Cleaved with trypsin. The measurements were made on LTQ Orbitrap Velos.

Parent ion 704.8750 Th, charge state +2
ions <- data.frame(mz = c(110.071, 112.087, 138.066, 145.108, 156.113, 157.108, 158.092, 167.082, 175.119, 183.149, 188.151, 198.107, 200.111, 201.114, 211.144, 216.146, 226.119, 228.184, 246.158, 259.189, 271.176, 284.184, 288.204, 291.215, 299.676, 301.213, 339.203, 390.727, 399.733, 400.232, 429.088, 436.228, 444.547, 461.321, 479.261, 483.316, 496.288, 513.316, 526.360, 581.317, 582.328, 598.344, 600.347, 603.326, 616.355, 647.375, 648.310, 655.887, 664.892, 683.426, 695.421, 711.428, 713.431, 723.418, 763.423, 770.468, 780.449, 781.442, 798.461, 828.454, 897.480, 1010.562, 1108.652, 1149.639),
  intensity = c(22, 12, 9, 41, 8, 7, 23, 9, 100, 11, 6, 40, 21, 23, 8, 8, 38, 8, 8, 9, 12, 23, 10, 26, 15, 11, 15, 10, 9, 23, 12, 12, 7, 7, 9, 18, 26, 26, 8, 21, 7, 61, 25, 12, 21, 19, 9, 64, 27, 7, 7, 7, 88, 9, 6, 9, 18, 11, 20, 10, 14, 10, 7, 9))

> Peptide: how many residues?
It contains 10 residues.

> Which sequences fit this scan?
1. [+144.1021]-RLS[+79.9663]DISPQLR (99%)

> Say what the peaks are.
| m/z | ion |
|---|---|
| 175.119 | y1 +R |
| 288.204 | y2 +L |
| 513.316 | y4 +PQ |
| 600.347 | y5 +S |
| 713.431 | y6 +I |
| 828.454 | y7 +D |
| 301.213 | b1 +[+144.1021]-R |
| 157.108 | y1-18 |
| 158.092 | y1-17 |
| 271.176 | y2-17 |
| 496.288 | y4-17 |
| 695.421 | y6-18 |
| 897.480 | y8-98 |
| 1010.562 | y9-98 |
| 483.316 | b3-98 |
| 598.344 | b4-98 |
| 711.428 | b5-98 |
| 798.461 | b6-98 |
| 399.733 | b6-98^2 |
| 655.887 | precursor-98^2 |
| 226.119 | internal PQ |
| 339.203 | internal PQL |
| 112.087 | immonium R-17 |
| 145.108 | cleaved tag |

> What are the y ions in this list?
y1, y2, y4, y5, y6 and y7.

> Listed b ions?
b1.

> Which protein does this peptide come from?
Isoform 2 of Solute carrier family 35 member F3 (SLC35F3, Q8IY50-2), residues 30 to 39.

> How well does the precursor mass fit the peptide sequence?
We calculate m/z 704.8751, so the error is -0.2 ppm.